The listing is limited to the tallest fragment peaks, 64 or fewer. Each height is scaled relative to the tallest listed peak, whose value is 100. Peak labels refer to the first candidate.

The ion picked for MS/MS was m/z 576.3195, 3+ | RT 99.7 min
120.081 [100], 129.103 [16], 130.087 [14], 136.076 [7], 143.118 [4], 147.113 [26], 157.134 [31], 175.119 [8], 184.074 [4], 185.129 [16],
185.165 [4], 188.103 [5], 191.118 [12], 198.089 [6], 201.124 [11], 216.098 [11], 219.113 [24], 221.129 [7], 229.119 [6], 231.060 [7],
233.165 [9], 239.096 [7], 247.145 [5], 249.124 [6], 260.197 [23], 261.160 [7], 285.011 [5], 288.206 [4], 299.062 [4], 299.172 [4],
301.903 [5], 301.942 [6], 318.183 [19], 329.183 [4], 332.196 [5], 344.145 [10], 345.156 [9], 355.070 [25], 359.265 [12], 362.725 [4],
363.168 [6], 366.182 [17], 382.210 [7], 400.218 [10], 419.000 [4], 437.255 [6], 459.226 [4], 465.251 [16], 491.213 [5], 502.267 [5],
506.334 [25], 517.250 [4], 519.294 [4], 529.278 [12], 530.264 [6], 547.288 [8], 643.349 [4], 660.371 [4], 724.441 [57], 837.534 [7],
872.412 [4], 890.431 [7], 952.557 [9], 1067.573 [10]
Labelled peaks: 147.113 y1+ | 260.197 y2+ | 359.265 y3+ | 506.334 y4+ | 724.441 y6+ | 362.725 y6++ | 837.534 y7+ | 952.557 y8+ | 1067.573 y9+ | 185.129 b2+ | 299.172 b3+ | 400.218 b4+ | 547.288 b5+ | 660.371 b6+ | 890.431 b8+ | 129.103 y1-H2O+ | 130.087 y1-NH3+ | 382.210 b4-H2O+ | 529.278 b5-H2O+ | 530.264 b5-NH3+ | 643.349 b6-NH3+ | 872.412 b8-H2O+ | 157.134 a2+ | 519.294 a5+ | 188.103 internal NT-CO | 191.118 internal FA-CO | 198.089 internal NT-H2O | 201.124 internal ID-CO | 216.098 internal NT | 219.113 internal FA | 221.129 internal TF-CO | 229.119 internal ID | 231.060 internal DD | 233.165 internal FI-CO | 247.145 internal FV | 249.124 internal TF | 261.160 internal FI | 318.183 internal AFV | 329.183 internal LNT | 332.196 internal LFA | 344.145 internal IDD | 345.156 internal NTF-H2O | 363.168 internal NTF | 366.182 internal FAF | 465.251 internal FAFV | 491.213 internal FIDD | 120.081 imm(F)
Possible sequences:
  ALNTFIDDLFAFVIK - near certain, 99%
PTMs: none | Elemental formula: C84H127N17O22 | Calculated monoisotopic mass: 1725.9342 Da | Error: +1.5 ppm | Share of listed intensity explained: 85% | Backbone bonds with an ion: 12 of 14 | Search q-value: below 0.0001 | Neutral mass: 1725.937 Da | Residues whose order the peaks leave open: A1-L2, F10-A11

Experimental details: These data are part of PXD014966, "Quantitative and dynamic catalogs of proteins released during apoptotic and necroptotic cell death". Taxonomy: Homo sapiens. Sample conditions: treatment: vehicle (DMSO); time: 7 h; method: label-free. Peptides were generated by digestion with trypsin. Fragmentation: HCD.